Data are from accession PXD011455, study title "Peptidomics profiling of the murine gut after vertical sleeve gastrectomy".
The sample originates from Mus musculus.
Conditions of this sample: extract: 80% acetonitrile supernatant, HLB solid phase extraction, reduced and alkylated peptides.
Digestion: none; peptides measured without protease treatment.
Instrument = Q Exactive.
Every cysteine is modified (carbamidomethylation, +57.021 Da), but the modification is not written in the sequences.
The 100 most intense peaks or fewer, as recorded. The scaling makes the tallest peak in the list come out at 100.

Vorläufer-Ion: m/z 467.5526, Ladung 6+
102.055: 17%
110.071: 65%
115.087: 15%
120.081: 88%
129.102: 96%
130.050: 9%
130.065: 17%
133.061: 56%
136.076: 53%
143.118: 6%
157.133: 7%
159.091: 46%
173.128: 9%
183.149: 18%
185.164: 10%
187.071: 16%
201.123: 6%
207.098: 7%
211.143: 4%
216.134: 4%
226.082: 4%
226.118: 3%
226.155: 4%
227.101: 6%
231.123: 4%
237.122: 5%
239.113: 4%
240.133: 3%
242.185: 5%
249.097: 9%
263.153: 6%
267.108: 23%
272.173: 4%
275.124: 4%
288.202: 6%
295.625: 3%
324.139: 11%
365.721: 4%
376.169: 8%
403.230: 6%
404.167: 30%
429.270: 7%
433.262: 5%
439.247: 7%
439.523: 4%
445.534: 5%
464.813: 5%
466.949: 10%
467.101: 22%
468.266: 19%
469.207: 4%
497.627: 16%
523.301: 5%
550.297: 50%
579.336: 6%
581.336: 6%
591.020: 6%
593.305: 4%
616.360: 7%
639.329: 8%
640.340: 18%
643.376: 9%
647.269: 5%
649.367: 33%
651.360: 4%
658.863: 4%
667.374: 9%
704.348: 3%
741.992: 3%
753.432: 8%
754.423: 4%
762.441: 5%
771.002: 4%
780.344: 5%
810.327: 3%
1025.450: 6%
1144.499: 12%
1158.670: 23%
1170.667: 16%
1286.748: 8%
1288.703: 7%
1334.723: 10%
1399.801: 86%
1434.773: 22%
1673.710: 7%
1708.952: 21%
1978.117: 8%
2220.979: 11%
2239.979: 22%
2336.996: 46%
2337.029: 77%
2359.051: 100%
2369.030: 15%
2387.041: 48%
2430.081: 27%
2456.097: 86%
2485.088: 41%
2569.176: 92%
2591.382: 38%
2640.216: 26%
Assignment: [Acetyl]-SHHWGYSKHNGPENWHKDFPIAN (prob. 0.99)
Formula: C128H170N38O35
Precursor mass error: +1.0 ppm
Matched intensity: 35%
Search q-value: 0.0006
Measured neutral mass: 2799.272 Da
Residues the ladder does not order: S7-K8, H9-E13, W15-D18, P20-A22
What each peak is: 133.061: y1; 130.050: b1; 267.108: b2; 404.167: b3; 295.625: b4++; 647.269: b5; 324.139: b5++; 810.327: b6; 1025.450: b8; 780.344: b13++; 1673.710: b14; 2239.979: b18; 2387.041: b19; 187.071: y2-NH3; 249.097: b2-H2O; 1144.499: b9-H2O; 2369.030: b19-H2O; 102.055: a1; 239.113: a2; 376.169: a3; 2359.051: a19; 110.071: imm(H); 120.081: imm(F); 136.076: imm(Y); 159.091: imm(W)